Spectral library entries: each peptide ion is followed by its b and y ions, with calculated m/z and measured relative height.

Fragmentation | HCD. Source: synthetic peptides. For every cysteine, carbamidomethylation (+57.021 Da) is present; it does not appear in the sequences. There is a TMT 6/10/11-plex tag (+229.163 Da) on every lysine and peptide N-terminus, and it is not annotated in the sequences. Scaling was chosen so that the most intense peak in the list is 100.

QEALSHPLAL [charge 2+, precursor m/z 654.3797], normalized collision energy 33
1) 203.139 [7] y2
2) 316.223 [4] y3
3) 358.229 [5] b1
4) 413.276 [71] y4
5) 448.245 [100] b6(2+)
6) 487.271 [8] b2
7) 496.772 [26] b7(2+)
8) 550.335 [3] y5
9) 553.314 [84] b8(2+)
10) 558.308 [12] b3
11) 588.832 [70] b9(2+)
12) 637.367 [2] y6
13) 671.393 [23] b4
14) 758.425 [56] b5
15) 895.484 [46] b6

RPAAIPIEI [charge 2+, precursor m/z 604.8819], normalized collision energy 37
1) 132.102 [5] y1
2) 261.145 [5] y2
3) 313.203 [10] b4(2+)
4) 369.745 [30] b5(2+)
5) 374.229 [1] y3
6) 386.271 [10] b1
7) 418.271 [100] b6(2+)
8) 471.281 [13] y4
9) 474.813 [34] b7(2+)
10) 539.335 [43] b8(2+)
11) 554.361 [2] b3
12) 584.365 [2] y5
13) 625.398 [16] b4
14) 738.482 [39] b5
15) 835.535 [1] b6
16) 948.619 [8] b7
17) 1077.662 [4] b8

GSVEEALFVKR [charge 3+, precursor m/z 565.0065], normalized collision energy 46
1) 175.119 [66] y1
2) 266.692 [2] y2(2+)
3) 287.192 [12] b1
4) 316.226 [4] y3(2+)
5) 374.224 [38] b2
6) 389.760 [4] y4(2+)
7) 446.303 [7] y5(2+)
8) 473.292 [46] b3
9) 481.821 [16] y6(2+)
10) 532.377 [5] y2
11) 546.342 [7] y7(2+)
12) 602.335 [73] b4
13) 610.864 [5] y8(2+)
14) 631.445 [7] y3
15) 660.398 [3] y9(2+)
16) 703.914 [4] y10(2+)
17) 731.377 [100] b5
18) 759.950 [7] b10(2+)
19) 778.514 [14] y4
20) 802.414 [73] b6
21) 891.598 [9] y5
22) 915.498 [31] b7
23) 962.635 [11] y6
24) 1062.567 [10] b8
25) 1091.677 [9] y7
26) 1161.635 [4] b9
27) 1220.720 [11] y8
28) 1319.788 [2] y9

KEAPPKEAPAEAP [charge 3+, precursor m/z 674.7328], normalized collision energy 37
1) 116.071 [100] y1
2) 187.108 [43] y2
3) 294.218 [7] b1(2+)
4) 358.739 [50] b2(2+)
5) 387.187 [5] y4
6) 394.258 [59] b3(2+)
7) 442.784 [18] b4(2+)
8) 484.240 [7] y5
9) 587.428 [14] b1
10) 669.939 [14] b6(2+)
11) 716.471 [18] b2
12) 734.461 [59] b7(2+)
13) 769.979 [82] b8(2+)
14) 787.508 [34] b3
15) 818.505 [7] b9(2+)
16) 854.024 [30] b10(2+)
17) 918.545 [95] b11(2+)
18) 954.064 [20] b12(2+)
19) 1138.631 [7] y9
20) 1235.683 [7] y10

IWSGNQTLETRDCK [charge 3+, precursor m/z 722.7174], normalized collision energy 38
1) 343.254 [100] b1
2) 376.276 [30] y1
3) 404.221 [5] y4(2+)
4) 454.745 [77] y5(2+)
5) 519.266 [5] y6(2+)
6) 529.334 [30] b2
7) 536.306 [56] y2
8) 575.808 [6] y7(2+)
9) 616.366 [22] b3
10) 626.332 [5] y8(2+)
11) 651.333 [31] y3
12) 673.387 [17] b4
13) 747.383 [5] y10(2+)
14) 758.409 [3] b11(2+)
15) 775.893 [11] y11(2+)
16) 787.430 [22] b5
17) 807.434 [3] y4
18) 815.923 [12] b12(2+)
19) 819.409 [27] y12(2+)
20) 895.938 [3] b13(2+)
21) 908.482 [8] y5
22) 912.449 [52] y13(2+)
23) 915.489 [12] b6
24) 1016.536 [11] b7
25) 1037.525 [3] y6
26) 1129.620 [5] b8
27) 1150.609 [3] y7
28) 1251.656 [5] y8
29) 1258.663 [6] b9
30) 1493.758 [2] y10
31) 1550.779 [2] y11
32) 1637.811 [3] y12

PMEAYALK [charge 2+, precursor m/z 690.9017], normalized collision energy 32
1) 327.223 [4] b1
2) 376.276 [100] y1
3) 458.263 [37] b2
4) 489.360 [53] y2
5) 560.397 [58] y3
6) 587.306 [89] b3
7) 658.343 [62] b4
8) 723.460 [55] y4
9) 794.497 [64] y5
10) 821.406 [53] b5
11) 892.444 [57] b6
12) 923.540 [27] y6
13) 1005.528 [39] b7
14) 1054.580 [18] y7

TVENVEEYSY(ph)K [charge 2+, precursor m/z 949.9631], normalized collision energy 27
1) 331.218 [15] b1
2) 376.276 [20] y1
3) 430.286 [17] b2
4) 559.329 [18] b3
5) 619.305 [4] y2
6) 673.372 [10] b4
7) 706.337 [13] y3
8) 772.440 [21] b5
9) 869.401 [21] y4
10) 901.483 [100] b6
11) 998.443 [10] y5
12) 1030.525 [15] b7
13) 1127.486 [12] y6
14) 1193.589 [7] b8
15) 1226.554 [6] y7
16) 1280.621 [4] b9
17) 1340.597 [9] y8
18) 1469.640 [5] y9
19) 1523.650 [4] b10
20) 1568.708 [5] y10

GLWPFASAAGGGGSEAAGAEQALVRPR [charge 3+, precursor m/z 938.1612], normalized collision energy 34
1) 175.119 [16] y1
2) 272.172 [16] y2
3) 287.192 [16] b1
4) 400.276 [58] b2
5) 420.264 [11] y7(2+)
6) 586.355 [74] b3
7) 619.852 [21] y12(2+)
8) 784.911 [5] y16(2+)
9) 830.476 [16] b5
10) 839.521 [5] y7
11) 841.932 [11] y18(2+)
12) 877.451 [11] y19(2+)
13) 901.513 [16] b6
14) 912.969 [11] y20(2+)
15) 956.485 [16] y21(2+)
16) 988.545 [11] b7
17) 992.004 [11] y22(2+)
18) 1059.583 [11] b8
19) 1065.538 [11] y23(2+)
20) 1096.622 [11] y10
21) 1114.064 [100] y24(2+)
22) 1130.620 [16] b9
23) 1167.659 [5] y11
24) 1187.641 [5] b10
25) 1207.104 [26] y25(2+)
26) 1238.696 [5] y12
27) 1319.682 [11] b26(2+)

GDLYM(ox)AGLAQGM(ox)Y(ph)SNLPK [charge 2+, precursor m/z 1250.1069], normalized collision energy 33
1) 287.192 [2] b1
2) 376.276 [12] y1
3) 402.219 [24] b2
4) 473.328 [100] y2
5) 515.303 [10] b3
6) 586.413 [13] y3
7) 678.366 [18] b4
8) 700.456 [5] y4
9) 787.488 [7] y5
10) 825.401 [9] b5
11) 896.439 [8] b6
12) 953.460 [5] b7
13) 1030.517 [4] y6
14) 1066.544 [12] b8
15) 1137.581 [21] b9
16) 1234.574 [6] y8
17) 1265.640 [9] b10
18) 1433.670 [6] y10
19) 1603.775 [3] y12

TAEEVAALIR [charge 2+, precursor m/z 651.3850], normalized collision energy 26
1) 175.119 [100] y1
2) 288.203 [6] y2
3) 331.218 [32] b1
4) 402.255 [14] b2
5) 472.324 [6] y4
6) 531.298 [25] b3
7) 543.361 [8] y5
8) 660.340 [35] b4
9) 771.472 [25] y7
10) 830.446 [22] b6
11) 900.515 [16] y8
12) 901.483 [45] b7
13) 971.552 [36] y9
14) 1014.567 [49] b8
15) 1127.651 [39] b9

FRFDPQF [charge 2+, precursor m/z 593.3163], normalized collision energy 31
1) 166.086 [2] y1
2) 294.145 [1] y2
3) 391.198 [14] y3
4) 398.221 [100] b4(2+)
5) 446.748 [4] b5(2+)
6) 510.777 [9] b6(2+)
7) 680.408 [1] b3
8) 795.435 [30] b4
9) 892.488 [1] b5

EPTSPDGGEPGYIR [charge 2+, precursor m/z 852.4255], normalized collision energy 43
1) 175.119 [47] y1
2) 288.203 [7] y2
3) 359.213 [94] b1
4) 451.266 [3] y3
5) 456.266 [9] b2
6) 508.288 [3] y4
7) 530.757 [1] y10(2+)
8) 557.313 [11] b3
9) 605.341 [100] y5
10) 644.345 [16] b4
11) 734.383 [2] y6
12) 791.405 [4] y7
13) 848.426 [83] y8
14) 856.425 [9] b6
15) 913.446 [2] b7
16) 963.453 [8] y9
17) 970.468 [4] b8
18) 1060.506 [12] y10
19) 1099.510 [8] b9
20) 1147.538 [4] y11
21) 1248.585 [3] y12
22) 1253.585 [2] b11
23) 1345.638 [19] y13

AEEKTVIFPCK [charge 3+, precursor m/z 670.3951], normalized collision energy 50
1) 301.207 [62] b1
2) 317.183 [4] y3(2+)
3) 376.276 [87] y1
4) 430.250 [83] b2
5) 458.779 [36] b4(2+)
6) 509.303 [65] b5(2+)
7) 536.306 [63] y2
8) 558.837 [28] b6(2+)
9) 559.292 [72] b3
10) 615.379 [8] b7(2+)
11) 633.359 [100] y3
12) 780.428 [25] y4
13) 817.455 [15] b10(2+)
14) 893.512 [4] y5
15) 916.550 [26] b4
16) 992.580 [2] y6
17) 1017.598 [15] b5
18) 1116.667 [5] b6
19) 1229.751 [1] b7

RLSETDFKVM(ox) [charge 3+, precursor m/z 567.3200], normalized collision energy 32
1) 166.053 [31] y1
2) 193.639 [2] b1(2+)
3) 265.122 [20] y2
4) 293.697 [2] b3(2+)
5) 358.219 [12] b4(2+)
6) 385.228 [1] y4(2+)
7) 386.271 [3] b1
8) 408.742 [4] b5(2+)
9) 466.256 [100] b6(2+)
10) 539.790 [8] b7(2+)
11) 622.380 [7] y3
12) 715.430 [3] b4
13) 718.419 [38] b8(2+)
14) 767.953 [14] b9(2+)
15) 769.448 [14] y4
16) 884.475 [2] y5
17) 931.505 [10] b6
18) 985.523 [3] y6
19) 1078.573 [2] b7